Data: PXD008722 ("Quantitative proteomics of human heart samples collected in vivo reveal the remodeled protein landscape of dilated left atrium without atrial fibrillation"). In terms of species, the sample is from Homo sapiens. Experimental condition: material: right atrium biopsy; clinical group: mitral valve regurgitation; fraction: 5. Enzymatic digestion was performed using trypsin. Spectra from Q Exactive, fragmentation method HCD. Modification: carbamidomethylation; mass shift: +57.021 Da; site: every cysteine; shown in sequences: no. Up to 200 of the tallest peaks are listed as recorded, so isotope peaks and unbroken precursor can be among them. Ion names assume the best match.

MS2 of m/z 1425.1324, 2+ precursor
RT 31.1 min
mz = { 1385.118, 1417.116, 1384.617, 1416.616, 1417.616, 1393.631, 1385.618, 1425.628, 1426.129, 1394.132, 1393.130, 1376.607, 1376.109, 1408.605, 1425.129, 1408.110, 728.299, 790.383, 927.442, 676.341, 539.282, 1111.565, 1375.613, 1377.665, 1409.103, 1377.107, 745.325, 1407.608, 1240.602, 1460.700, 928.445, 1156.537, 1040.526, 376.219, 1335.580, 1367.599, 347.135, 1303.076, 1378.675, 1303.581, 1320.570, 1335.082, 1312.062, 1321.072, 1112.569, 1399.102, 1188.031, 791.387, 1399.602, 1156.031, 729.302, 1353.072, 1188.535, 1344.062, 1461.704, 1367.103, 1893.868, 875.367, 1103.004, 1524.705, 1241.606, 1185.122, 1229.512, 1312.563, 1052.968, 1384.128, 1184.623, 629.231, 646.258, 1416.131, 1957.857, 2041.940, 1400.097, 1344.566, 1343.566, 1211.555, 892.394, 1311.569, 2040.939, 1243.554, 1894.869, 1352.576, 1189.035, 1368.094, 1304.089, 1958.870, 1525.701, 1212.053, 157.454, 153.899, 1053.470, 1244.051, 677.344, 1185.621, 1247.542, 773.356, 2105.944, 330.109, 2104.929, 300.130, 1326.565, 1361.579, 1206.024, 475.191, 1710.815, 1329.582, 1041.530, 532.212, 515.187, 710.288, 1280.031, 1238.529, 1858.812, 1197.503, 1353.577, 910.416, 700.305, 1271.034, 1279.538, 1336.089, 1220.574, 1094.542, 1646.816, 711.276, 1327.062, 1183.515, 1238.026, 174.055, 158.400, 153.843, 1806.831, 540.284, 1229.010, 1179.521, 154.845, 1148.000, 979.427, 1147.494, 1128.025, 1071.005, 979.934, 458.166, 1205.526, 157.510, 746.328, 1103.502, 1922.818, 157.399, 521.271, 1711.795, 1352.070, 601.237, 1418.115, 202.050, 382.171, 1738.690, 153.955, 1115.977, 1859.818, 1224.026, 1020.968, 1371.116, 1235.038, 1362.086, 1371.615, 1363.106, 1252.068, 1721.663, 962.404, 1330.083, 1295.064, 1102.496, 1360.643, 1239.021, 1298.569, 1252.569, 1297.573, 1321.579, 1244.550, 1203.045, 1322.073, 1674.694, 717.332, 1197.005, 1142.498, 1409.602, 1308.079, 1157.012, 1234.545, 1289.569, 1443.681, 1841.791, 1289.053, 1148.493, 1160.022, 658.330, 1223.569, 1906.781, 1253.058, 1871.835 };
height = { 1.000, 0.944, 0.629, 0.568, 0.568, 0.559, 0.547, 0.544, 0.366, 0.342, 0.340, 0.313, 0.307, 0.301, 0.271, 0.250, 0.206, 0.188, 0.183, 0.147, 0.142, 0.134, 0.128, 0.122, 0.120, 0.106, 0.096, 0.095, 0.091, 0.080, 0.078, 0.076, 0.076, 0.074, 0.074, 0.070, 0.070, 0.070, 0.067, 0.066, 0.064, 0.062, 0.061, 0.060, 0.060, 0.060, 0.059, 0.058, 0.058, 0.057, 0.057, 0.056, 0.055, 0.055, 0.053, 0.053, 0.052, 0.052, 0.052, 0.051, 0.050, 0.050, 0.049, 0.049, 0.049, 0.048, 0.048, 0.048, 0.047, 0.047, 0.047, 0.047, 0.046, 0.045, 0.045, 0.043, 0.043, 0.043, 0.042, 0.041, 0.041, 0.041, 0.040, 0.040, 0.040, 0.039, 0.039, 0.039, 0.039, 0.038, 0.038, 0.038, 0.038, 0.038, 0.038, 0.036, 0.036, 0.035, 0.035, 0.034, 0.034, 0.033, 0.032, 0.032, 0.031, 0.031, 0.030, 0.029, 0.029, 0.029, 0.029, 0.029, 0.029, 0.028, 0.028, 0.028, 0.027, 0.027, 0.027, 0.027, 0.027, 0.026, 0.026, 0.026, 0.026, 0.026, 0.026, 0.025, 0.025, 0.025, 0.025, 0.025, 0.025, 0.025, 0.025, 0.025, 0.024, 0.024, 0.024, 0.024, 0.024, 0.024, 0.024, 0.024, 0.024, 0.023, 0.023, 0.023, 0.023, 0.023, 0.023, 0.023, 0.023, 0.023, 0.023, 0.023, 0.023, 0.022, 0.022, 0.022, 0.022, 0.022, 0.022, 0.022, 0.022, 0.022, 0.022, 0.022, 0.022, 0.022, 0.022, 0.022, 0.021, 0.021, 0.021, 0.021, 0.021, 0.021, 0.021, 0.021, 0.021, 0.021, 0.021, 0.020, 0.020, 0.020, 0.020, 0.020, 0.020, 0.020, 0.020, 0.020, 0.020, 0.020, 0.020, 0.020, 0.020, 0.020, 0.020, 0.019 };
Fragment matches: 300.130 int. QGN, 330.109 b2-NH3, 347.135 b2, 376.219 y3, 458.166 b3-NH3, 475.191 b3, 515.187 b4-NH3, 521.271 y4-H2O, 532.212 b4, 539.282 y4, 540.284 y4+i, 629.231 b5-NH3, 646.258 b5, 658.330 y5-H2O, 676.341 y5, 677.344 y5+i, 717.332 a6, 728.299 b6-NH3, 729.302 b6-NH3+i, 745.325 b6, 746.328 b6+i, 773.356 y6-NH3, 790.383 y6, 791.387 y6+i, 875.367 b7-NH3, 892.394 b7, 910.416 y7-NH3, 927.442 y7, 928.445 y7+i, 962.404 b8-NH3, 979.427 b8, 1020.968 y17-CH4SO^2, 1040.526 y8, 1041.530 y8+i, 1052.968 y17^2, 1053.470 y17^2+i, 1094.542 y9-NH3, 1102.496 y18^2, 1103.004 y18^2+i, 1103.502 y18^2+2i, 1111.565 y9, 1112.569 y9+i, 1156.031 y20-CH4SO^2, 1156.537 y20-CH4SO^2+i, 1179.521 y20-NH3^2, 1188.031 y20^2, 1188.535 y20^2+i, 1189.035 y20^2+2i, 1223.569 y10-NH3, 1229.010 b20-NH3^2, 1229.512 b20-NH3^2+i, 1240.602 y10, 1241.606 y10+i, 1243.554 y21-NH3^2, 1244.051 y21-NH3^2+i, 1244.550 y21-NH3^2+2i, 1252.068 y21^2, 1252.569 y21^2+i, 1279.538 b21-NH3^2, 1280.031 b21-NH3^2+i, 1343.566 b22-NH3^2, 1344.062 b22-NH3^2+i, 1344.566 b22-NH3^2+2i, 1352.070 b22^2, 1352.576 b22^2+i, 1353.072 b22^2+2i, 1353.577 b22^2+3i, 1360.643 y11-NH3, 1377.665 y11, 1378.675 y11+i, 1393.130 precursor-CH4SO^2, 1393.631 precursor-CH4SO^2+i, 1394.132 precursor-CH4SO^2+2i, 1416.131 precursor-H2O^2, 1416.616 precursor-NH3^2, 1417.116 precursor-NH3^2+i, 1417.616 precursor-NH3^2+2i, 1418.115 precursor-NH3^2+3i, 1425.129 precursor^2, 1425.628 precursor^2+i, 1426.129 precursor^2+2i, 1460.700 y12-CH4SO, 1461.704 y12-CH4SO+i, 1524.705 y12, 1525.701 y12+i, 1674.694 b14-CH4SO, 1710.815 y14, 1721.663 b14-NH3, 1738.690 b14, 1806.831 y15-CH4SO, 1858.812 b16-CH4SO, 1859.818 b16-CH4SO+i, 1893.868 y16-CH4SO, 1894.869 y16-CH4SO+i, 1922.818 b16, 1957.857 y16, 1958.870 y16+i, 2040.939 y17-CH4SO, 2041.940 y17-CH4SO+i, 2104.929 y17, 2105.944 y17+i
Candidates, best first: {"W(+31.99)QQGNVFSCSVM(+15.99)HEALHNHYTQK": "probable, 90%"}
Mods: dioxidation on W1 and oxidation on M12; Molecular formula: C122H177N37O39S2; Theoretical neutral mass: 2848.2446 Da; Precursor mass error: +2.0 ppm; Share of listed intensity explained: 58%; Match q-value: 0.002; Observed mass: 2848.250 Da; Residues whose order the peaks leave open: W1-Q2, S10-V11, T21-Q22